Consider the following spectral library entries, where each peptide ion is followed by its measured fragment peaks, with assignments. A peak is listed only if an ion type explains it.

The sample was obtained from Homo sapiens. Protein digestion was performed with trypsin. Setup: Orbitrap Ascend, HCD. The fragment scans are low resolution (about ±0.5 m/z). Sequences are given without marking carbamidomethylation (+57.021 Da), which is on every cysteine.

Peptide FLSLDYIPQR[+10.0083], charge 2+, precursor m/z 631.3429
136.20 12 imm Y
185.13 25 y1
233.06 48 a2
261.15 17 b2
330.28 10 b3-18
348.17 13 b3
392.20 18 y3-18 or y6-18^2+
410.30 39 y3
505.34 6 y4-18
523.38 13 y4
686.46 42 y5
687.43 7 y5 M+1
801.51 47 y6
802.48 7 y6 M+1
914.61 20 y7
1001.58 100 y8
1077.57 6 b9
1114.65 6 y9
Estimated probability: 99%